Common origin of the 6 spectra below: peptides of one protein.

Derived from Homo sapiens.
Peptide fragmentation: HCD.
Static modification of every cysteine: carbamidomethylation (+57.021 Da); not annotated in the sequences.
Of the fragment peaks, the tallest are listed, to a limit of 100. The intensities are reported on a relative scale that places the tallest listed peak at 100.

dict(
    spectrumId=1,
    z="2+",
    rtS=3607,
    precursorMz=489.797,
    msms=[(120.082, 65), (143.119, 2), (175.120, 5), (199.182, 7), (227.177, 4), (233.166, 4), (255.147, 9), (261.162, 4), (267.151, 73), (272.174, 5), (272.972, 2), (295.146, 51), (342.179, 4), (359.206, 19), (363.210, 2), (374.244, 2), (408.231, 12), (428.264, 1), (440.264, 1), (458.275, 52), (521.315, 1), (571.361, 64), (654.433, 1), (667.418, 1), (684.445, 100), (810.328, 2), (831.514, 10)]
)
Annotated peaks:
  175.120 y1 +R
  272.174 y2 +P
  359.206 y3 +S
  458.275 y4 +V
  571.361 y5 +L
  684.445 y6 +L
  831.514 y7 +F
  295.146 b2 +FF
  408.231 b3 +L
  521.315 b4 +L
  255.147 y2-NH3
  342.179 y3-NH3
  440.264 y4-H2O
  667.418 y6-NH3
  267.151 a2
  199.182 LL-CO internal
  227.177 LL internal
  233.166 FL-CO internal
  261.162 FL internal
  374.244 FLL internal
  120.082 imm. F
Sequence: FFLLVSPR
Certainty: 99%

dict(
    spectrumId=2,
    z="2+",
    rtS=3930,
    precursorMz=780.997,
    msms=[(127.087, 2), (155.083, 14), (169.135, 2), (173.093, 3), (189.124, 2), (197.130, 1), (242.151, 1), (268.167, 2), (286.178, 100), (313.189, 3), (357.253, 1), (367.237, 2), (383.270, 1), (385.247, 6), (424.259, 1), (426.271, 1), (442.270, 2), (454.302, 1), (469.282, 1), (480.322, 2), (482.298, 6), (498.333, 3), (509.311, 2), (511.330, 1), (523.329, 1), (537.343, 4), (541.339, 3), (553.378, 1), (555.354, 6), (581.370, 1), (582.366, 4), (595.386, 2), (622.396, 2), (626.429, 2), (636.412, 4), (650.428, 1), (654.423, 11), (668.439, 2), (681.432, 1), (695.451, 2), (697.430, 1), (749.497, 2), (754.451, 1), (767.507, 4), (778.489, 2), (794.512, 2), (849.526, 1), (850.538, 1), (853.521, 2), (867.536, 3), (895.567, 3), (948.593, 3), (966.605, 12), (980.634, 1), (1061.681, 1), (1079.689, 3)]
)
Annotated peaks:
  189.124 y2 +GL
  482.298 y5 +PVP
  595.386 y6 +L
  173.093 b2 +TA
  286.178 b3 +L
  385.247 b4 +V
  498.333 b5 +L
  555.354 b6 +G
  654.423 b7 +V
  767.507 b8 +I
  895.567 b9 +Q
  966.605 b10 +A
  1079.689 b11 +L
  155.083 b2-H2O
  268.167 b3-H2O
  367.237 b4-H2O
  480.322 b5-H2O
  537.343 b6-H2O
  636.412 b7-H2O
  749.497 b8-H2O
  948.593 b10-H2O
  1061.681 b11-H2O
  357.253 a4
  626.429 a7
  169.135 PV-CO internal
  197.130 PV internal
  242.151 IQ internal
  313.189 IQA internal
  383.270 LVLG internal
  426.271 IQAL internal
Sequence: TALVLGVIQALPVPGL
Certainty: 99%

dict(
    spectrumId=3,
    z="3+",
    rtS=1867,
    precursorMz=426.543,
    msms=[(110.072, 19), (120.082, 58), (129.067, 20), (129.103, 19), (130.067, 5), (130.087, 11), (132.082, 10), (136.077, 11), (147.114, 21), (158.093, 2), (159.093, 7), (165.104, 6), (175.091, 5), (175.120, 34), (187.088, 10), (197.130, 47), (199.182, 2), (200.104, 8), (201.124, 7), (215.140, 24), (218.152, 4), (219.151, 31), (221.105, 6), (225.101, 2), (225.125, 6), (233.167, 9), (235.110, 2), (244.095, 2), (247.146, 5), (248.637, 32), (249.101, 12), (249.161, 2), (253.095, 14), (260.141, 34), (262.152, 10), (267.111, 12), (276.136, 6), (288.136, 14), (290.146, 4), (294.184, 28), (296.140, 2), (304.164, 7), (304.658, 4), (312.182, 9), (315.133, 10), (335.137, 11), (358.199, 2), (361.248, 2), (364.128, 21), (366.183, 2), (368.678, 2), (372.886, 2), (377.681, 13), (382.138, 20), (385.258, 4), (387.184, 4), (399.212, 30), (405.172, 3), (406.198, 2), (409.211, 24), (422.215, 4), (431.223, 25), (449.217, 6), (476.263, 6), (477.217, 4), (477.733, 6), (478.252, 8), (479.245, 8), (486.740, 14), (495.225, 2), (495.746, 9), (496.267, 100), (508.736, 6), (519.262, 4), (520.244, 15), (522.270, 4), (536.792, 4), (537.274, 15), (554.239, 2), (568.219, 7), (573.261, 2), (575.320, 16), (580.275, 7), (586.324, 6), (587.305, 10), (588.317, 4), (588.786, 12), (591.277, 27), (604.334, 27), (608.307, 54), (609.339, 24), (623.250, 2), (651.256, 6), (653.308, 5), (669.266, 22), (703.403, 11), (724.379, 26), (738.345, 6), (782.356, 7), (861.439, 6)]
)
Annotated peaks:
  175.120 y1 +R
  312.182 y2 +H
  399.212 y3 +S
  496.267 y4 +P
  248.637 y4(2+)
  724.379 y6 +DL
  861.439 y7 +H
  431.223 y7(2+)
  495.746 y8(2+) +E
  588.786 y9(2+) +W
  288.136 b2 +TW
  554.239 b4 +EH
  669.266 b5 +D
  335.137 b5(2+)
  782.356 b6 +L
  158.093 y1-NH3
  478.252 y4-H2O
  479.245 y4-NH3
  422.215 y7-H2O(2+)
  486.740 y8-H2O(2+)
  580.275 y9-NH3(2+)
  651.256 b5-H2O
  260.141 a2
  364.128 EHD-H2O internal
  366.183 HDL internal
  382.138 EHD internal
  495.225 EHDL internal
  568.219 WEHD internal
  110.072 imm. H
  159.093 imm. W
Sequence: TWEHDLPSHR
Certainty: 99%

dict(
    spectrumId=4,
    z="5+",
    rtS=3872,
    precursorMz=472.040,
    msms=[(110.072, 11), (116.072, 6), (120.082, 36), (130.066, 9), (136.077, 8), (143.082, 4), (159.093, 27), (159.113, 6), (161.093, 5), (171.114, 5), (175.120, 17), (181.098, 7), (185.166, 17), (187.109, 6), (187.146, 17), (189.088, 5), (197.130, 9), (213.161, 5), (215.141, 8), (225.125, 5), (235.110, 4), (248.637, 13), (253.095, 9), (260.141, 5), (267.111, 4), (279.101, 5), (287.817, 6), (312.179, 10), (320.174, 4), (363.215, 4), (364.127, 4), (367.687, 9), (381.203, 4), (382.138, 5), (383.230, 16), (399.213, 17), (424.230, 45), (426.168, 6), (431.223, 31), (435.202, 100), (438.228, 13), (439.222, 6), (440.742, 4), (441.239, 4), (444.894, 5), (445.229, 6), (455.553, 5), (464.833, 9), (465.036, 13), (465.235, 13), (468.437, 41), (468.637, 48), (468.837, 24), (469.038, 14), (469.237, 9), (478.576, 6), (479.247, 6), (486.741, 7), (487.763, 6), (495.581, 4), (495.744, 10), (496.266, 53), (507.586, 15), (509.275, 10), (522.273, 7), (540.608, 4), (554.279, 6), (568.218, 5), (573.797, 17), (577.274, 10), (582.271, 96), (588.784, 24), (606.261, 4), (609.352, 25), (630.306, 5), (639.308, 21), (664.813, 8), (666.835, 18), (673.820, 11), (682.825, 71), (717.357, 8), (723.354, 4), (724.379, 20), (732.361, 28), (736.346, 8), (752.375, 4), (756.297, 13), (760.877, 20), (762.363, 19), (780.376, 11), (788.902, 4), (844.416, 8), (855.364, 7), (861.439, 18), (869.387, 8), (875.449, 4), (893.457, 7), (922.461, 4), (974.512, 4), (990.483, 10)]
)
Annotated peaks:
  175.120 y1 +R
  312.179 y2 +H
  399.213 y3 +S
  496.266 y4 +P
  248.637 y4(2+)
  609.352 y5 +L
  724.379 y6 +D
  861.439 y7 +H
  431.223 y7(2+)
  287.817 y7(3+)
  990.483 y8 +E
  495.744 y8(2+)
  588.784 y9(2+) +W
  639.308 y10(2+) +T
  682.825 y11(2+) +S
  455.553 y11(3+)
  732.361 y12(2+) +V
  788.902 y13(2+) +L
  320.174 b2 +RY
  435.202 b3 +D
  582.271 b4 +F
  780.376 b6 +PT
  893.457 b7 +L
  381.203 y3-H2O
  844.416 y7-NH3
  486.741 y8-H2O(2+)
  630.306 y10-H2O(2+)
  673.820 y11-H2O(2+)
  723.354 y12-H2O(2+)
  762.363 b6-H2O
  875.449 b7-H2O
  438.228 b7-H2O(2+)
  974.512 b8-H2O
  487.763 b8-H2O(2+)
  554.279 a4
  752.375 a6
  468.437 p-H2O(5+)
  468.637 p-NH3(5+)
  159.113 VS-CO internal
  161.093 ST-CO internal
  185.166 LV-CO internal
  187.109 VS internal
  187.146 TL-CO internal
  189.088 ST internal
  197.130 TL-H2O internal
  213.161 LV internal
  215.141 TL internal
  253.095 HD internal
  267.111 EH internal
  279.101 YD internal
  364.127 EHD-H2O internal
  382.138 EHD internal
  426.168 YDF internal
  568.218 WEHD internal
  110.072 imm. H
  120.082 imm. F
  136.077 imm. Y
  159.093 imm. W
  468.837 p-NH3(5+) 13C
  469.038 p-NH3(5+) 13C2
  469.237 p-NH3(5+) 13C3
Sequence: RYDFPTLVSTWEHDLPSHR
Certainty: 99%

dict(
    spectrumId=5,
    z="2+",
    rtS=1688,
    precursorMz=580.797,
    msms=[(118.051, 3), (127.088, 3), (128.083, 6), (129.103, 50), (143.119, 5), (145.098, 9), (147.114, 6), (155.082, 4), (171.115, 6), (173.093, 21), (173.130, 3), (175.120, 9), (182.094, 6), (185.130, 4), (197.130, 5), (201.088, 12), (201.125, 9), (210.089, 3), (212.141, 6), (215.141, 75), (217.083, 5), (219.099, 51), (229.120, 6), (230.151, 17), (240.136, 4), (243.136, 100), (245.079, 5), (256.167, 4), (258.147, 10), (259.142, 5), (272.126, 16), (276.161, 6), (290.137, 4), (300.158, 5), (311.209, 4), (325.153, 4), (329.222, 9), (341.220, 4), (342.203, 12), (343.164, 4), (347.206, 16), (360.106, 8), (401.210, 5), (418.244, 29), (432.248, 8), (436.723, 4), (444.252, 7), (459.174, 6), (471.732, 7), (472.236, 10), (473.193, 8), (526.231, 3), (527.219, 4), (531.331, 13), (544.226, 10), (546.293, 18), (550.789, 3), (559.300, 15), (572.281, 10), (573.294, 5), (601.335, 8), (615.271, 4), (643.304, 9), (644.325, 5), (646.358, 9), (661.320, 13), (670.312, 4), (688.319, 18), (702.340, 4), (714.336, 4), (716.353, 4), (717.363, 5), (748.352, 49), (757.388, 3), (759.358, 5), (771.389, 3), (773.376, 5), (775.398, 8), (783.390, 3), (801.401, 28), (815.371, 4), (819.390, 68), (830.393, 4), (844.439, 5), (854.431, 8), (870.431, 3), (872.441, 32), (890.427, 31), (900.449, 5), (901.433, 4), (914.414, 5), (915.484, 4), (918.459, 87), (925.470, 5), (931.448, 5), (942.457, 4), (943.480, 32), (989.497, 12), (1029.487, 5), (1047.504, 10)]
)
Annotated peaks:
  147.114 y1 +K
  432.248 y4 +GVE
  546.293 y5 +N
  661.320 y6 +D
  748.352 y7 +S
  819.390 y8 +A
  918.459 y9 +V
  1047.504 y10 +E
  243.136 b2 +LE
  342.203 b3 +V
  129.103 y1-H2O
  258.147 y2-H2O
  643.304 y6-H2O
  900.449 y9-H2O
  901.433 y9-NH3
  1029.487 y10-H2O
  215.141 a2
  572.281 p-NH3(2+)
  300.158 EVA internal
Sequence: LEVASDNGVEK
Certainty: 99%

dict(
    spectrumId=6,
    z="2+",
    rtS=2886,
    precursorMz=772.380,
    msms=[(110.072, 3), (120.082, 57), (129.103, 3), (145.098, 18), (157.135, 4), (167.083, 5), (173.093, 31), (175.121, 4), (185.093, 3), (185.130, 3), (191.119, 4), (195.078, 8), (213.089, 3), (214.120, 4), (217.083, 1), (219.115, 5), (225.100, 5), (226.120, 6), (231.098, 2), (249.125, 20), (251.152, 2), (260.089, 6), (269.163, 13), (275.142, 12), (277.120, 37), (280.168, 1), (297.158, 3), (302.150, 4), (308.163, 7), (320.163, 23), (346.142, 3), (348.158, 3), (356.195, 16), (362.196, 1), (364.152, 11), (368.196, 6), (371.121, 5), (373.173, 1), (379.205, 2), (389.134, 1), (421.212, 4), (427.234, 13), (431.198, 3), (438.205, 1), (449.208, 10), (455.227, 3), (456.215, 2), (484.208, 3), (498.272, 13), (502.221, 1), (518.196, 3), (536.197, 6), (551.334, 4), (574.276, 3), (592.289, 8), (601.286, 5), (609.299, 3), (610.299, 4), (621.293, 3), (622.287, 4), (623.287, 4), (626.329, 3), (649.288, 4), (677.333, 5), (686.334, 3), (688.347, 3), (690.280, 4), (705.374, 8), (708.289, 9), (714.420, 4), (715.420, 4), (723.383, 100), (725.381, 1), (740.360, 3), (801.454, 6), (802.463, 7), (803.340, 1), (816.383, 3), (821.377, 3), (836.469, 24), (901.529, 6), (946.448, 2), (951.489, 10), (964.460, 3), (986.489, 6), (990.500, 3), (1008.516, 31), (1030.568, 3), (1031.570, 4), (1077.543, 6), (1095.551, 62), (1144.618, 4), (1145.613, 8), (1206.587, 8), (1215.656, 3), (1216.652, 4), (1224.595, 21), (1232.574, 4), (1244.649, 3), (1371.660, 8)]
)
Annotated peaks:
  269.163 y2 +HL
  356.195 y3 +S
  427.234 y4 +A
  498.272 y5 +A
  626.329 y6 +Q
  723.383 y7 +P
  362.196 y7(2+)
  836.469 y8 +L
  951.489 y9 +D
  1008.516 y10 +G
  1095.551 y11 +S
  1224.595 y12 +E
  1371.660 y13 +F
  686.334 y13(2+)
  173.093 b2 +TA
  320.163 b3 +F
  449.208 b4 +E
  708.289 b7 +SGD
  821.377 b8 +L
  251.152 y2-H2O
  609.299 y6-NH3
  705.374 y7-H2O
  990.500 y10-H2O
  1077.543 y11-H2O
  1206.587 y12-H2O
  677.333 y13-H2O(2+)
  302.150 b3-H2O
  431.198 b4-H2O
  690.280 b7-H2O
  145.098 a2
  421.212 a4
  191.119 AF-CO internal
  217.083 ES internal
  219.115 AF internal
  225.100 SH internal
  226.120 PQ internal
  249.125 FE-CO internal
  260.089 SGD internal
  277.120 FE internal
  297.158 PQA internal
  346.142 FES-H2O internal
  348.158 AFE internal
  364.152 FES internal
  368.196 PQAA internal
  373.173 SGDL internal
  389.134 ESGD internal
  455.227 PQAAS internal
  592.289 PQAASH internal
  110.072 imm. H
  120.082 imm. F
Sequence: TAFESGDLPQAASHL
Certainty: 99%

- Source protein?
  Interferon-inducible GTPase 5 (IRGC, Q6NXR0).

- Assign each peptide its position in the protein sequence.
  TAFESGDLPQAASHL (29-43), FFLLVSPR (136-143), RYDFPTLVSTWEHDLPSHR (222-240), TWEHDLPSHR (231-240), TALVLGVIQALPVPGL (270-285), LEVASDNGVEK (415-425).

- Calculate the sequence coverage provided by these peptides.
  The sequence coverage is 69 of 463 residues, equal to 15%.